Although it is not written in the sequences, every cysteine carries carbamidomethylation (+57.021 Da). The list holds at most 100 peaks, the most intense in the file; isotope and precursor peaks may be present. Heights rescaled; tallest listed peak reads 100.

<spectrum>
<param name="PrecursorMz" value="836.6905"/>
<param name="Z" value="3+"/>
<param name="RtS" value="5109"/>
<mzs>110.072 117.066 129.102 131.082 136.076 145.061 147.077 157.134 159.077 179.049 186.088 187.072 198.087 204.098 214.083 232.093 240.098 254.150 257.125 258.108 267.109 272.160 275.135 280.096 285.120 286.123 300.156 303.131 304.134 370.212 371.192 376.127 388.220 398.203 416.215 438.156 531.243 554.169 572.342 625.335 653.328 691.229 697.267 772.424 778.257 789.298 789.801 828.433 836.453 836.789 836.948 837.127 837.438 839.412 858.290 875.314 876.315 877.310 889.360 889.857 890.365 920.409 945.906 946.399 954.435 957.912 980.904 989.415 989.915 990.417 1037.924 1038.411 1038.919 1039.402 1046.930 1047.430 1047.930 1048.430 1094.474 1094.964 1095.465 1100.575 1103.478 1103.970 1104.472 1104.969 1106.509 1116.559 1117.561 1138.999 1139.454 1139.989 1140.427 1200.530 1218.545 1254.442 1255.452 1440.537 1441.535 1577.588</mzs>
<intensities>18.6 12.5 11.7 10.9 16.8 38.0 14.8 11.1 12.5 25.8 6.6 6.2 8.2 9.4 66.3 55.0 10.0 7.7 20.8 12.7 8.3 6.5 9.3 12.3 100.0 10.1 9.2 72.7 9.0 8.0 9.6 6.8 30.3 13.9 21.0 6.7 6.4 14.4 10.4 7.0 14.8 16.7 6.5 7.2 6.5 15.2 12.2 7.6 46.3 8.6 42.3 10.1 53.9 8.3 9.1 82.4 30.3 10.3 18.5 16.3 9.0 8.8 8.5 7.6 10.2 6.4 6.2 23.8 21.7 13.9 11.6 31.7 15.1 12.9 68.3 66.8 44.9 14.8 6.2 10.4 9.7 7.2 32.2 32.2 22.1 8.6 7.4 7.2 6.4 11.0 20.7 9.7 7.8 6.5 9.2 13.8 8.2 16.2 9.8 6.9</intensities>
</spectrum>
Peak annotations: 179.049 y1, 280.096 y2, 554.169 y4, 691.229 y5, 778.257 y6, 875.314 y7, 438.156 y7²⁺, 1254.442 y10, 1440.537 y11, 1577.588 y12, 789.298 y12²⁺, 889.360 y14²⁺, 945.906 y15²⁺, 989.415 y16²⁺, 1046.930 y17²⁺, 1103.478 y18²⁺, 1138.999 y19²⁺, 145.061 b2, 232.093 b3, 303.131 b4, 416.215 b5, 531.243 b6, 376.127 y3-H2O, 858.290 y7-NH3, 1037.924 y17-H2O²⁺, 1038.411 y17-NH3²⁺, 1094.474 y18-H2O²⁺, 1094.964 y18-NH3²⁺, 214.083 b3-H2O, 285.120 b4-H2O, 398.203 b5-H2O, 117.066 a2, 204.098 a3, 275.135 a4, 388.220 a5, 131.082 internal-SA-CO, 159.077 internal-SA, 254.150 internal-SAI-H2O, 272.160 internal-SAI, 300.156 internal-AID, 110.072 immonium H, 136.076 immonium Y, 286.123 b4-H2O+i, 304.134 b4+i, 789.801 y12²⁺+i, 876.315 y7+i, 889.857 y14²⁺+i, 890.365 y14²⁺+2i, 946.399 y15²⁺+i, 989.915 y16²⁺+i, 990.417 y16²⁺+2i, 1038.919 y17-NH3²⁺+i, 1047.430 y17²⁺+i, 1047.930 y17²⁺+2i, 1048.430 y17²⁺+3i, 1095.465 y18-NH3²⁺+i, 1103.970 y18²⁺+i, 1104.472 y18²⁺+2i, 1104.969 y18²⁺+3i, 1255.452 y10+i, 1441.535 y11+i
Best match: SGSAIDSISLHWDTYPSHCNTC (99%)
Modified residues: only the fixed ones
Mass error: +0.6 ppm
Explained intensity: 73%
Bond coverage: 16 of 21
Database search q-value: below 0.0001
Taxon: Mus musculus
Neutral mass: 2507.050 Da
Order not fixed by the main ion series: S1-G2, S9-L10, D13-Y15, C19-N20

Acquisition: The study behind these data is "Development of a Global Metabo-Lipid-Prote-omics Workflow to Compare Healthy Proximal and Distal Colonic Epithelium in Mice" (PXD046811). Sampled organism(s): Mus musculus. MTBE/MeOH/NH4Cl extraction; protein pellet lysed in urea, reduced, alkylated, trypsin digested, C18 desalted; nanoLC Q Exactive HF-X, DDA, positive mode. Sample conditions: genotype: wild type; health: healthy. Digested with trypsin. Setup: Q Exactive HF-X, HCD.